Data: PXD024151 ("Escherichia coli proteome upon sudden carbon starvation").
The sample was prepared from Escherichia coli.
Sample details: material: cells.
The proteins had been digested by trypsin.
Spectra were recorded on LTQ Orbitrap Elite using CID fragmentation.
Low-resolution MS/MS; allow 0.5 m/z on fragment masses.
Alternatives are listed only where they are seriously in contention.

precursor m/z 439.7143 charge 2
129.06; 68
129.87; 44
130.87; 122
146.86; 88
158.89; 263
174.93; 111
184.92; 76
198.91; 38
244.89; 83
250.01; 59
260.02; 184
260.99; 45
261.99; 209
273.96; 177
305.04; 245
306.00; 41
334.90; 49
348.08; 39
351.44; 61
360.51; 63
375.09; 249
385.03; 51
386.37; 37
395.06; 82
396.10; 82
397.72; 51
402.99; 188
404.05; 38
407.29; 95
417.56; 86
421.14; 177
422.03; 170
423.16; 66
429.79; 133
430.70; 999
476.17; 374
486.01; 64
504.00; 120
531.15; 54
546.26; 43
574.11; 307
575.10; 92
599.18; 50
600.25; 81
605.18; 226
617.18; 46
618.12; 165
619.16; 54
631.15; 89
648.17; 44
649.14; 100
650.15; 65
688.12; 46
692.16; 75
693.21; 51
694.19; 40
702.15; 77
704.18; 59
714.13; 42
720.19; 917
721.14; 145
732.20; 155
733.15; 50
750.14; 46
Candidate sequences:
1. SADETLSR - 99%
Mods: none | Molecular formula: C34H59N11O16 | Monoisotopic mass: 877.4141 Da | Cleavages seen: 7 of 7 | Organism: Escherichia coli | Observed mass: 877.414 Da
Explained peaks: 130.87 a2 | 158.89 b2 | 174.93 y1 | 261.99 y2 | 273.96 b3 | 360.51 y6^2 | 375.09 y3 | 385.03 b4-H2O | 396.10 y7^2 | 402.99 b4 | 404.05 b4 isotope | 430.70 p-H2O^2 | 476.17 y4 | 486.01 b5-H2O | 504.00 b5 | 599.18 b6-H2O | 605.18 y5 | 617.18 b6 | 702.15 y6-H2O | 704.18 b7 | 720.19 y6 | 721.14 y6 isotope